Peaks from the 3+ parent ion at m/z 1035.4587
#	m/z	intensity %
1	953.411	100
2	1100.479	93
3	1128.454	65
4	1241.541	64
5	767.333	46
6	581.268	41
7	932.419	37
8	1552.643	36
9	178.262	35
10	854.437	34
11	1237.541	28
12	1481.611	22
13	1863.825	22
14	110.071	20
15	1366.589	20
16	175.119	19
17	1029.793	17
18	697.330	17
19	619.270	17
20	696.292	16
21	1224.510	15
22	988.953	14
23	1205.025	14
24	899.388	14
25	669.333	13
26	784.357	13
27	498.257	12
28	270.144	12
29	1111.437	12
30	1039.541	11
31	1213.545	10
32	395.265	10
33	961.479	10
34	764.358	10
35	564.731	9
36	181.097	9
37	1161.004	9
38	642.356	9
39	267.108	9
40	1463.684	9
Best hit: STVSANHSN(deam)NDIPTIADEHFWADNYER (0.90); else STVSANHSNN(deam)DIPTIADEHFWADNYER (0.05)
These differ only in where the modification sits.
Monoisotopic mass: 3103.3544 Da
Cleavages seen: 15 of 26
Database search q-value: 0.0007
Organism: Saccharomyces cerevisiae
Neutral mass: 3103.354 Da
Stretches of unproven order: S1-H7, N10-D11, P13-I15, N24-E26
Peak annotations for the first candidate: 175.119 = y1, 581.268 = y4, 696.292 = y5, 767.333 = y6, 953.411 = y7, 1100.479 = y8, 1237.541 = y9, 619.270 = y9++, 1366.589 = y10, 1481.611 = y11, 1552.643 = y12, 1863.825 = y15, 932.419 = y15++, 988.953 = y16++, 1161.004 = y19++, 697.330 = b7, 784.357 = b8, 899.388 = b9, 1128.454 = b11, 564.731 = b11++, 1241.541 = b12, 1205.025 = b22++, 270.144 = b3-H2O, 1111.437 = b11-NH3, 1224.510 = b12-NH3, 669.333 = a7, 1213.545 = a12, 1029.793 = p-NH3+++, 267.108 = internal EH, 498.257 = internal PTIAD, 110.071 = immonium H

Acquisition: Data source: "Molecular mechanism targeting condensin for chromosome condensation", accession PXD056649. Material from Saccharomyces cerevisiae was analysed. Purified proteins crosslinked with BS3 (or EDC/NHS), resolved by SDS-PAGE, bands reduced, alkylated, digested with GluC plus trypsin or trypsin only; EASY-Spray 50 cm C18 nanoLC, Orbitrap Fusion Lumos, high/high MS and MS2 in Orbitrap. The sample: material: recombinant full-length Sgo1 with condensin holo-complex; treatment: BS3 crosslinking; extract: gel band, GluC then trypsin digest. Protease: trypsin. Acquired on Orbitrap Fusion Lumos.